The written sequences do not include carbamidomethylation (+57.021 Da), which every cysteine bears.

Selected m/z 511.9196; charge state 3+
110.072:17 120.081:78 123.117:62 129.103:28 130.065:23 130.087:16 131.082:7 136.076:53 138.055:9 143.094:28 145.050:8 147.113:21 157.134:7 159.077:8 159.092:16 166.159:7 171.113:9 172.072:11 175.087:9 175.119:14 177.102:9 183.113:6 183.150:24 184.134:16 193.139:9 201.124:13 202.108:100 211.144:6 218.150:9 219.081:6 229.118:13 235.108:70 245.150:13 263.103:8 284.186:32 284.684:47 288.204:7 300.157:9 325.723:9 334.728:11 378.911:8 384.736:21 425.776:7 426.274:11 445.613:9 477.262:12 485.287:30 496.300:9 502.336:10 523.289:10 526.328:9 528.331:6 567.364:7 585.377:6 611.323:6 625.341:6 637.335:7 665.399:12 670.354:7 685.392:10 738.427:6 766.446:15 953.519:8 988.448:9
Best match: DFNGFGSAAQHALAK
How sure: 90%
Modified residues: none
Precursor mass error: -0.1 ppm
Matched intensity: 26%
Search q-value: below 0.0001
Source protein: Similar to copine VIII isoform 2 (Esi_0144_0057, D7FKI8)
Residues: 490-504
Species: Ectocarpus siliculosus
Observed mass: 1532.737 Da
What each peak is: 110.07 is imm. H | 120.08 is imm. F | 129.10 is y1-H2O | 130.09 is y1-NH3 | 147.11 is y1 | 201.12 is y2-NH3 | 218.15 is y2 | 235.11 is a2 | 263.10 is b2 | 477.26 is y10²⁺ | 738.43 is y7 | 953.52 is y10

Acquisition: Biological source: Ectocarpus siliculosus. Histones acid-extracted from isolated nuclei, TCA-precipitated, separated on 14% SDS-PAGE; bands excised and digested with trypsin/LysC (or chymotrypsin, ArgC, elastase); nanoLC-MS/MS on Q Exactive HF-X or TripleTOF 6600, Mascot search. Sample conditions: strain: Ec32; material: histones from isolated nuclei; extract: acid-extracted histones, SDS-PAGE gel band, protease digest. Protease: trypsin. Instrument: Q Exactive HF-X (fragmentation by HCD).